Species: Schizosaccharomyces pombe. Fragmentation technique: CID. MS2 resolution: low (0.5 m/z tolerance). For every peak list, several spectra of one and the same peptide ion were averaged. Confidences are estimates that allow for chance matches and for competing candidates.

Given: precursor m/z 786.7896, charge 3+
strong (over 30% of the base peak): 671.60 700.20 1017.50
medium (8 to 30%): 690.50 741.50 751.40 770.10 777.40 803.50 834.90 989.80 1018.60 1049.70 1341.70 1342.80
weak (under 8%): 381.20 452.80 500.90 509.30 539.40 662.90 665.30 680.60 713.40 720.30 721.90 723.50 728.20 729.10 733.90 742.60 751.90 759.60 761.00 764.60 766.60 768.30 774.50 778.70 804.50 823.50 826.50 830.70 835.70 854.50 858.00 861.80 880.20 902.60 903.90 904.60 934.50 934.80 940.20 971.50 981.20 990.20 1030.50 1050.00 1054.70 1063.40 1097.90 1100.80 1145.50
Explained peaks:
| m/z | ion |
|---|---|
| 381.20 | y3 |
| 671.60 | y12 2+ |
| 690.50 | y6 |
| 803.50 | y7 |
| 804.50 | y7 iso1 |
| 834.90 | b15 2+ |
| 902.60 | y8 |
| 904.60 | b8 |
| 940.20 | b17 2+ |
| 989.80 | b18 2+ |
| 1017.50 | b9 |
| 1018.60 | b9 iso1 |
| 1030.50 | y9 |
| 1341.70 | y12 |
| 1342.80 | y12 iso1 |
Likeliest peptide: LILHNQNAIPVDQVLPIVFSK
Assignment confidence: 99%
Modifications: none | Theoretical neutral mass: 2357.3471 Da | Share of listed intensity explained: 49% | Backbone bonds with an ion: 8 of 20 | Source protein: Probable importin subunit beta-4 (kap123, O60100) | Protein positions: 963-983 | Taxon: Schizosaccharomyces pombe